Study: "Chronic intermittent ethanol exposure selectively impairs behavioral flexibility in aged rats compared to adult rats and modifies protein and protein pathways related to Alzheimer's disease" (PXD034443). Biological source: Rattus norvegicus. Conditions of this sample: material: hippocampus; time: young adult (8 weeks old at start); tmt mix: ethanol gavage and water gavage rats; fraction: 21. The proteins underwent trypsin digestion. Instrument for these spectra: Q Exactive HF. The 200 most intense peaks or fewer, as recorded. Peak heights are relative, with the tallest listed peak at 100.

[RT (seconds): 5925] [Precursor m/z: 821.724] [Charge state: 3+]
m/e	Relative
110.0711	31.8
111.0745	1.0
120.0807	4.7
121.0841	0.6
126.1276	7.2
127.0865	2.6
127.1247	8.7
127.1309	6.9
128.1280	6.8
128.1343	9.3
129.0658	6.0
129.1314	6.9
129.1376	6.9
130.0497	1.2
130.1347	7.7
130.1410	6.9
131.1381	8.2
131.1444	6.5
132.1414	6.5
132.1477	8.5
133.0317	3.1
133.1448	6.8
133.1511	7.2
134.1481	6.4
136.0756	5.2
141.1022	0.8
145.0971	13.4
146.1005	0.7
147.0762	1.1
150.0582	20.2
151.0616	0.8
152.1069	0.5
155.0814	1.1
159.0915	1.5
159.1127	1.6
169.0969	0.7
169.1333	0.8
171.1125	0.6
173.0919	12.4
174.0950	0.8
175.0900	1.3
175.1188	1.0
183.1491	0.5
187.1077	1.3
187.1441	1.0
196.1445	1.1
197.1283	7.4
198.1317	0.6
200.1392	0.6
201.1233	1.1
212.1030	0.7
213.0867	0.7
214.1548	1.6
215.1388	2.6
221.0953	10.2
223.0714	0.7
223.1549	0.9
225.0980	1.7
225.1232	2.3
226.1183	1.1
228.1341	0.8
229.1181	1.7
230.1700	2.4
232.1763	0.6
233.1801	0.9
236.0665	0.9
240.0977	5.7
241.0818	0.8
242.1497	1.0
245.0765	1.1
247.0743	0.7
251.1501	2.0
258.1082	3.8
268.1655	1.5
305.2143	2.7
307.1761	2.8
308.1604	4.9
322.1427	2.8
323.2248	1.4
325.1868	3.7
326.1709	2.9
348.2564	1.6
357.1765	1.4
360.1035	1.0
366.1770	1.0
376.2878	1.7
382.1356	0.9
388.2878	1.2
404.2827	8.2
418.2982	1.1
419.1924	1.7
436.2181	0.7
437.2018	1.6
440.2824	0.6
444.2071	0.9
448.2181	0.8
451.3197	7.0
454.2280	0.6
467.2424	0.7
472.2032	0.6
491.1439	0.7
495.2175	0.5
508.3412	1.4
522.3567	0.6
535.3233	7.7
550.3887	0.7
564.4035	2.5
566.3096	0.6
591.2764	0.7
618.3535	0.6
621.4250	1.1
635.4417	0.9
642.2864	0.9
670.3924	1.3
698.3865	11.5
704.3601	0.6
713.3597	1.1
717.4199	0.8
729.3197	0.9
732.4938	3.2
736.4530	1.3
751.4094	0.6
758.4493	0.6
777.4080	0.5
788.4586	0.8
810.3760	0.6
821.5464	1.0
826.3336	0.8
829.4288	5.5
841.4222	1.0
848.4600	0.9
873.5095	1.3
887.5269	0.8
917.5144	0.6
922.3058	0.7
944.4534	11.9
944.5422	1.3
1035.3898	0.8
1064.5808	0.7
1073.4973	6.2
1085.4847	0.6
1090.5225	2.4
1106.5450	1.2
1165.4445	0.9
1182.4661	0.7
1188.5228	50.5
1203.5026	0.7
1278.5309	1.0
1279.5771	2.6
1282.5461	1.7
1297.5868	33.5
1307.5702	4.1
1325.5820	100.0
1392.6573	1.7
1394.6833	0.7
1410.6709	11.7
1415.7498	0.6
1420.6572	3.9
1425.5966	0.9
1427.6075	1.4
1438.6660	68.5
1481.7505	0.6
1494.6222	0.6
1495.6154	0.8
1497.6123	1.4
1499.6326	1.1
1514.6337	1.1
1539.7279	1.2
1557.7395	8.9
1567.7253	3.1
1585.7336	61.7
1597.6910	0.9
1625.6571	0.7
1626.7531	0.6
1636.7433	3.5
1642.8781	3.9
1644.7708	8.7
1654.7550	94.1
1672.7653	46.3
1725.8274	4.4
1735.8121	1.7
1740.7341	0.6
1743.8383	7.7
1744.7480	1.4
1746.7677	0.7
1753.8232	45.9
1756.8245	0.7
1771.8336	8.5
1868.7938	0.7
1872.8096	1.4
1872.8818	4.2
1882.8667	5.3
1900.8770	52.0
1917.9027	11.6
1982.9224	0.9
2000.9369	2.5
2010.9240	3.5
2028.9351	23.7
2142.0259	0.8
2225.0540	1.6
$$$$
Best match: [TMTpro]-VMYMDEDHLFSVEQITAM [0.99]
Modified residues: a TMTpro tag on the N-terminus | Formula: C102[13C]7H168N22[15N]2O34S3 | Cleavages seen: 17 of 17 | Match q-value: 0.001 | Source protein: Heat shock protein 105 kDa (Hsph1, Q66HA8) | Protein positions: 103-120 | Species: Rattus norvegicus | Neutral mass: 2462.150 Da | Residues the ladder does not order: none
Assigned peaks: 110.0711 (Imm-H); 111.0745 (Imm-H M+1); 120.0807 (Imm-F); 121.0841 (Imm-F M+1); 126.1276 (reporter ion); 127.1247 (reporter ion); 127.1309 (reporter ion); 128.1280 (reporter ion); 128.1343 (reporter ion); 129.1314 (reporter ion); 129.1376 (reporter ion); 130.1347 (reporter ion); 130.1410 (reporter ion); 131.1381 (reporter ion); 131.1444 (reporter ion); 132.1414 (reporter ion); 132.1477 (reporter ion); 133.1448 (reporter ion); 133.1511 (reporter ion); 134.1481 (reporter ion); 136.0756 (Imm-Y); 145.0971 (internal-TA-CO); 146.1005 (internal-TA-CO M+1); 150.0582 (y1+); 151.0616 (y1+ M+1); 155.0814 (internal-TA-H2O); 159.1127 (internal-SV-CO); 169.0969 (internal-SV-H2O); 173.0919 (internal-TA); 174.0950 (internal-TA M+1); 187.1077 (internal-SV); 187.1441 (internal-IT-CO); 197.1283 (internal-IT-H2O); 198.1317 (internal-IT-H2O M+1); 201.1233 (internal-VE-CO); 214.1548 (internal-QI-CO); 215.1388 (internal-IT); 221.0953 (y2+); 223.1549 (internal-HL-CO); 229.1181 (internal-VE); 240.0977 (internal-EQ-H2O); 242.1497 (internal-QI); 245.0765 (internal-DE); 247.0743 (internal-MD); 251.1501 (internal-HL); 258.1082 (internal-EQ); 305.2143 (intact tag); 322.1427 (y3+); 357.1765 (internal-VEQ); 360.1035 (internal-DED); 366.1770 (internal-DHL); 376.2878 (a1+); 382.1356 (internal-EDH); 404.2827 (b1+); 444.2071 (internal-SVEQ); 491.1439 (internal-MDED); 495.2175 (internal-EDHL); 535.3233 (b2+); 670.3924 (a3+); 698.3865 (b3+); 829.4288 (b4+); 944.4534 (b5+); 1073.4973 (b6+); 1188.5228 (b7+); 1297.5868 (a8+); 1307.5702 (b8-H2O+); 1325.5820 (b8+); 1410.6709 (a9+); 1420.6572 (b9-H2O+); 1438.6660 (b9+); 1557.7395 (a10+); 1567.7253 (b10-H2O+); 1585.7336 (b10+); 1644.7708 (a11+); 1654.7550 (b11-H2O+); 1672.7653 (b11+); 1743.8383 (a12+); 1753.8232 (b12-H2O+); 1771.8336 (b12+); 1872.8818 (a13+); 1882.8667 (b13-H2O+); 1900.8770 (b13+); 2000.9369 (a14+); 2010.9240 (b14-H2O+); 2028.9351 (b14+); 2142.0259 (b15+); 2225.0540 (b16-H2O+)